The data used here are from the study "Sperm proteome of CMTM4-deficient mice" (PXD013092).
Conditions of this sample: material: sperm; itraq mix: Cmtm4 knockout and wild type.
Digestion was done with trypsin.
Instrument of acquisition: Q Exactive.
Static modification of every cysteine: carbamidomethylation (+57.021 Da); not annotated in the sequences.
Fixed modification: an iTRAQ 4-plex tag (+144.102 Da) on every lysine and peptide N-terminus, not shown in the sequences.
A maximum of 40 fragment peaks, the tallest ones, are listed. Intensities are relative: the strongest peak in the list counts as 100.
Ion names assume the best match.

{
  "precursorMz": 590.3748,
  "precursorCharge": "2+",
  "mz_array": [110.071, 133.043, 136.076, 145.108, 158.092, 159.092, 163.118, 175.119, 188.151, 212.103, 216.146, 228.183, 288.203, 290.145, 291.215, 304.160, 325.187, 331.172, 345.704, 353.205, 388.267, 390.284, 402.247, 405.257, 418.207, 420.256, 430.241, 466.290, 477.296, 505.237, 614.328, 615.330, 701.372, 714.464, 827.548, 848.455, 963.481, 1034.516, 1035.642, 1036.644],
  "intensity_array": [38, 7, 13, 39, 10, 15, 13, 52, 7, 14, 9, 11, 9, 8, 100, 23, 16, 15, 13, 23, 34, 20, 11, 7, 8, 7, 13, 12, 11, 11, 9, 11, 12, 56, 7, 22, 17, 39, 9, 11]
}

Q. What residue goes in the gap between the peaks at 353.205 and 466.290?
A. The interval measures 113.085 and matches leucine or isoleucine (L/I), residue mass 113.084.

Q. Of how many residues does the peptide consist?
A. Its length is 8 residues.

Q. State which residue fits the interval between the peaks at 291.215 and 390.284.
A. The spacing of 99.069 matches valine (V), whose residue mass is 99.068.

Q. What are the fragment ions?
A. y1 +K 291.215, y2 +V 390.284, y5 +PNL 714.464, y6 +I 827.548, b2 +HA 353.205, b3 +I 466.290, int. IPN 325.187, Imm-H 110.071, whole tag 145.108

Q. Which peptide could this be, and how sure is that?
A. HAIPNLVK (99%)

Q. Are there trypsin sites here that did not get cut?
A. No site was missed.

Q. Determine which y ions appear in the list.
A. y1, y2, y5 and y6.

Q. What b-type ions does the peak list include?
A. b2 and b3.

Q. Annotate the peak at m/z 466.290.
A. The peak at m/z 466.290 is b3: the first 3 residues (HAI), charge 1+.